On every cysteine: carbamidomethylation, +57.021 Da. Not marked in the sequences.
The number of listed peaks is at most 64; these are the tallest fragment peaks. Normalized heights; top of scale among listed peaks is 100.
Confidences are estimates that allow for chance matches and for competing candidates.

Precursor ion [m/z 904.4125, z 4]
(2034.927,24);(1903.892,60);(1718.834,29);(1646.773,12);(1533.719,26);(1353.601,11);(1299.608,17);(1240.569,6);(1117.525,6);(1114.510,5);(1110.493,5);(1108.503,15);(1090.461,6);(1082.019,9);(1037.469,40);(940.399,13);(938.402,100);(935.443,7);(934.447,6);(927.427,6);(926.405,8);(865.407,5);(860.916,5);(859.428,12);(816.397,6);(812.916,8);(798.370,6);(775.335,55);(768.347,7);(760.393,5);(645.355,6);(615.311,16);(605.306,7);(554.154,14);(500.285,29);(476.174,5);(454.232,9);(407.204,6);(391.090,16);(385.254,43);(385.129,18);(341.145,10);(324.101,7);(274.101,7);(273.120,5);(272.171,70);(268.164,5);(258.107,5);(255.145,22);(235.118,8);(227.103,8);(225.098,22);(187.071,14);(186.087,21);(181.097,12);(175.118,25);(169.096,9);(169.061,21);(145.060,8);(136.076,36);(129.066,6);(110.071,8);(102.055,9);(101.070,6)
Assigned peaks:
immonium Q: 101.070
immonium E: 102.055
immonium H: 110.071
immonium Y: 136.076
internal-SG: 145.060
b2-NH3: 169.061
y1: 175.118
b2: 186.087
internal-AD: 187.071
internal-PH: 235.118
y2-NH3: 255.145
internal-AAD: 258.107
y2: 272.171
b3: 273.120
internal-SGE: 274.101
internal-YC: 324.101
b4-NH3: 385.129
y3: 385.254
internal-CDD: 391.090
y4: 500.285
internal-YCDD: 554.154
internal-PHLAAD: 605.306
y5: 615.311
y6: 775.335
b16^2+: 859.428
y7: 938.402
y17-H2O^2+: 940.399
y8: 1037.469
b20^2+: 1082.019
y9: 1108.503
b21^2+: 1117.525
b12: 1299.608
b14: 1533.719
b15: 1646.773
b18: 1903.892
b19: 2034.927
Peptide matches: {"GQSEEDMVGRPLPHLAADMQASGEAVYCDDIPR": "99%"}
Matched intensity: 78%
Neutral mass: 3613.621 Da

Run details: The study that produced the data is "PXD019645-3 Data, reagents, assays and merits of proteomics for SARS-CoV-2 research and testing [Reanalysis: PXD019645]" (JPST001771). Experimental condition: material: cells. Digestion was done with trypsin. Recorded on Orbitrap Fusion Lumos.